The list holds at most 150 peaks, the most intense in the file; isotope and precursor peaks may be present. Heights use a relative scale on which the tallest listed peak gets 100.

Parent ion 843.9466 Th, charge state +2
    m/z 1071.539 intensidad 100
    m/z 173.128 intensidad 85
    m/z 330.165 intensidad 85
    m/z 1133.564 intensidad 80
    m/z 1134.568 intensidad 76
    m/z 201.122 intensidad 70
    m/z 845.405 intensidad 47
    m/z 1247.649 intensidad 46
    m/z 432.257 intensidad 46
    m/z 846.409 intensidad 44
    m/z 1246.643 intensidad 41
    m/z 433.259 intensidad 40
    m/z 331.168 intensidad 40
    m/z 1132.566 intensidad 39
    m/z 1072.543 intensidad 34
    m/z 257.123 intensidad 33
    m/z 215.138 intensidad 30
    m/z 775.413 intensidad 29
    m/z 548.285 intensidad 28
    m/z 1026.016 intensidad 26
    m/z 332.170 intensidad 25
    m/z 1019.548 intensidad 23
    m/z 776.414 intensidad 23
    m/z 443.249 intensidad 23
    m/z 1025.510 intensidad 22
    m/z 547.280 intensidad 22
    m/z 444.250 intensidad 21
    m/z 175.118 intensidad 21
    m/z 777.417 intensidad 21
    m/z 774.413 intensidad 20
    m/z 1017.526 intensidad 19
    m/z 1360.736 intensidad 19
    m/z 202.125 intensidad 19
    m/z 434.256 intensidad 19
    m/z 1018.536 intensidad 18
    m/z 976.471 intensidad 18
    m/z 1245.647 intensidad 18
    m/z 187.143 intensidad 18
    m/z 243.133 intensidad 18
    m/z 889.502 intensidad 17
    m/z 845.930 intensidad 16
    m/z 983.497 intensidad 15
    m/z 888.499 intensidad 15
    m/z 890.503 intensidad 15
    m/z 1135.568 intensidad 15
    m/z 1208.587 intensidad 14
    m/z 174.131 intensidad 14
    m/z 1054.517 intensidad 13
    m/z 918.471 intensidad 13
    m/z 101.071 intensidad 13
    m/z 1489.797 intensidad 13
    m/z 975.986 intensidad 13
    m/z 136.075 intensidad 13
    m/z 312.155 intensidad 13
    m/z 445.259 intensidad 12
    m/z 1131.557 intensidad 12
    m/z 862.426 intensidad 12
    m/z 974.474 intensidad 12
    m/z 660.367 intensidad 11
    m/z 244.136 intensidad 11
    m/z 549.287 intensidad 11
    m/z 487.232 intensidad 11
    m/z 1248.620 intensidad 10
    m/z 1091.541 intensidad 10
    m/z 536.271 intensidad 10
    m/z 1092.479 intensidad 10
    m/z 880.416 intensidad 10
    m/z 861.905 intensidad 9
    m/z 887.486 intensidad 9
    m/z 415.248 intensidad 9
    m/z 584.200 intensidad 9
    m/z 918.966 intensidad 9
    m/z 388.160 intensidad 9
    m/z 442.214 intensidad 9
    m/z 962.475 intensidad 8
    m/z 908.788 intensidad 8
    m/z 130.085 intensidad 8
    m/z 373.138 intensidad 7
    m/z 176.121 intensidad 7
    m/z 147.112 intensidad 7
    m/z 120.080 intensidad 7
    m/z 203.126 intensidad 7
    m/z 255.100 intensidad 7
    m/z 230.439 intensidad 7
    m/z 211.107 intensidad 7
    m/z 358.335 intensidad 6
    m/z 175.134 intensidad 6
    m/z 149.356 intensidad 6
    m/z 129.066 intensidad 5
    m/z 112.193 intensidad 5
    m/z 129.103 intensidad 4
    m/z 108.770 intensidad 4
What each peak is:
ion	m/z
y1	175.118
y4	432.257
y5	547.280
y6	660.367
y7	774.413
y8	887.486
y10	1131.557
b2	201.122
b3	330.165
b4	443.249
b3-H2O	312.155
a2	173.128
a2+i	174.131
y1+i	176.121
b2+i	202.125
b2+2i	203.126
b3+i	331.168
Candidate sequences:
1. SLELIDELNIN[Deamidated]GTVR - 0.99
Modified residues: deamidation on N11
Precursor mass error: -2.9 ppm
Matched intensity: 26%
Backbone bonds with an ion: 10 of 14
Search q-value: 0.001

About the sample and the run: The sample was obtained from Methanococcus maripaludis. The sample: material: Strep-Tactin affinity-purified protein complexes. Cleavage enzyme: trypsin. Recorded on Orbitrap Fusion Lumos.